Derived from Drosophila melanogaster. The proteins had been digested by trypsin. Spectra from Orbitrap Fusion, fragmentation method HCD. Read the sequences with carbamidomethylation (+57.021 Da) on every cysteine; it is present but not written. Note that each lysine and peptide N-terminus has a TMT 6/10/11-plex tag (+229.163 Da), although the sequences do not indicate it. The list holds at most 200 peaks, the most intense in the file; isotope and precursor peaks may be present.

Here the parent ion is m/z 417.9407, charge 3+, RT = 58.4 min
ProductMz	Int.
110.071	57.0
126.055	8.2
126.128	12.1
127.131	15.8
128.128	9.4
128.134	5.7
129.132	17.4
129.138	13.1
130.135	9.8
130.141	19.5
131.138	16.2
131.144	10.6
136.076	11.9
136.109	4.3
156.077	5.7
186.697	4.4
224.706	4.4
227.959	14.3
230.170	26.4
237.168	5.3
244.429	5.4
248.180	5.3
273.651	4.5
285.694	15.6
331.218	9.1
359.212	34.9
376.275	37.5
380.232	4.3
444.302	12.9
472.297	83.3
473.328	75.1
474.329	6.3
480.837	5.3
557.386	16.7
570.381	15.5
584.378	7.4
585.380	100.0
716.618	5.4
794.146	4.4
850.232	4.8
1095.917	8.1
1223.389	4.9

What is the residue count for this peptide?
Number of residues: 7.

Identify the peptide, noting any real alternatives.
ELLPPPK [0.99]

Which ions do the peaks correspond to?
126.128  tag reporter
127.131  tag reporter
128.128  tag reporter
128.134  tag reporter
129.132  tag reporter
129.138  tag reporter
130.135  tag reporter
130.141  tag reporter
131.138  tag reporter
131.144  tag reporter
230.170  intact tag
237.168  y2++
285.694  y3++
331.218  a1
359.212  b1
376.275  y1
444.302  a2
472.297  b2
473.328  y2
474.329  y2 isotope
557.386  a3
570.381  y3
585.380  b3

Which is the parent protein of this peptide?
Small ribosomal subunit protein uS2 (sta, P38979), residues 219 to 225 (not unique: other genes encoding it, 1).